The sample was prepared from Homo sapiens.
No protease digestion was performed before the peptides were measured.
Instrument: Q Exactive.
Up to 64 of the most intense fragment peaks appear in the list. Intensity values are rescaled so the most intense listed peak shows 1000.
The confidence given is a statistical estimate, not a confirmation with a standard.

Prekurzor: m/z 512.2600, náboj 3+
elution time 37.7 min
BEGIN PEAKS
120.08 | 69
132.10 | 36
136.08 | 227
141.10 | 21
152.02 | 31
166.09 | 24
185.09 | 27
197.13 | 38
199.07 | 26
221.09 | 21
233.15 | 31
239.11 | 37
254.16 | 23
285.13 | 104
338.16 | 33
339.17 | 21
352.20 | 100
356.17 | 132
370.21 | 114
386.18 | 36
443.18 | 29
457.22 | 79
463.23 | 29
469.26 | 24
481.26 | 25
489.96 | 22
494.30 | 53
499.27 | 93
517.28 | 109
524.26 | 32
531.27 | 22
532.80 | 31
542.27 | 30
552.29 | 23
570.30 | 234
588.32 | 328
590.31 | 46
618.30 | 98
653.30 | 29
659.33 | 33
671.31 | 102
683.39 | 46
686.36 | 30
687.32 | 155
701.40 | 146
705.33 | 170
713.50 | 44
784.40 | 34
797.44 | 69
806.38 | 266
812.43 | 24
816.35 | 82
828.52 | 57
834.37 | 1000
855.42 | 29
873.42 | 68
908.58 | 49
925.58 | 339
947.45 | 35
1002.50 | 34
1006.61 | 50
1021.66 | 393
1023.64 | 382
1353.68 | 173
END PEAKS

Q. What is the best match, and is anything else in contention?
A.
#1 YPRGGSSEIAFHTI (confident, 99%)

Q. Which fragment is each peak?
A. {"imm F": 120.08, "y1": 132.10, "imm Y": 136.08, "y2": 233.15, "int(HT)": 239.11, "int(PR)": 254.16, "int(FH)": 285.13, "y3-H2O": 352.20, "int(AFH)": 356.17, "y3": 370.21, "int(FHT)": 386.18, "b4-NH3": 457.22, "int(IAFH)": 469.26, "y4-H2O": 499.27, "y4": 517.28, "b5": 531.27, "int(PRGGSS)": 542.27, "y5-H2O": 570.30, "y5": 588.32, "b6": 618.30, "y6-H2O": 683.39, "y13(2+)": 686.36, "b7-H2O": 687.32, "y6": 701.40, "b7": 705.33, "a8": 806.38, "y7-H2O": 812.43, "b8": 834.37, "b9": 947.45}

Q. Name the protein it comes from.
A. All-trans-retinol 13,14-reductase (RETSAT, Q6NUM9), residues 291 to 304.

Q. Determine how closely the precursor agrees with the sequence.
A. Referenced to the computed m/z of 512.2598, the error is +0.4 ppm.

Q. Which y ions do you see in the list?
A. y1, y2, y3, y4, y5, y6 and y13.